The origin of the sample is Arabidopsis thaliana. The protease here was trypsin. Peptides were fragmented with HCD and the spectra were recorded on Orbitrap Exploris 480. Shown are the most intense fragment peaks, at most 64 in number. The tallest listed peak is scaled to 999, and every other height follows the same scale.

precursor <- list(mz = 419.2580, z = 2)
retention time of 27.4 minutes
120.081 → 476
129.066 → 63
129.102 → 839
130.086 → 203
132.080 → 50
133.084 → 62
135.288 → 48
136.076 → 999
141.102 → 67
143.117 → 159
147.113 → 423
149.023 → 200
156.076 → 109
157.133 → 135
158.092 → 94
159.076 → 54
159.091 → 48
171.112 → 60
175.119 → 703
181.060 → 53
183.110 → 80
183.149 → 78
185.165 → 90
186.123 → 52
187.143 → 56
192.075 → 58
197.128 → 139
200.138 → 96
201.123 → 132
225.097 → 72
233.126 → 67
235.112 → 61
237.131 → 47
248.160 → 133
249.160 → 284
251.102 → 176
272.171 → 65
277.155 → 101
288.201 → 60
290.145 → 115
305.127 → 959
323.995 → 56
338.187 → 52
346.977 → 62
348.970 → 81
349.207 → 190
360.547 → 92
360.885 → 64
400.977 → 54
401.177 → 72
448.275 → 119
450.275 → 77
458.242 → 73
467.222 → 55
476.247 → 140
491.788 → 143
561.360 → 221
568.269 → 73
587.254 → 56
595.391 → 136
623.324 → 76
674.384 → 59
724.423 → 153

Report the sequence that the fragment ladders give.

Precursor neutral mass is 836.501 Da (m/z 419.2580, charge state 2+).

Here is the y series, read from the C-terminus and starting from water plus a proton (19.018):
y1 147.113: +128.095 = K
y2 248.160: +101.047 = T
y3 349.207: +101.047 = T
y4 448.275: +99.068 = V
y5 561.360: +113.085 = L/I
y6 724.423: +163.063 = Y
From the final y ion to the whole peptide (MH+): 113.09 = L/I

IYIVTTK is the matched peptide, and its calculated mass is 836.501 Da. Caveat: nothing in these steps tells L from I.

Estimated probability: 99%
Peak assignments: {"129.102": "y1-18", "130.086": "y1-17", "136.076": "imm. Y", "147.113": "y1", "248.160": "y2", "249.160": "a2", "277.155": "b2", "349.207": "y3", "448.275": "y4", "561.360": "y5", "724.423": "y6"}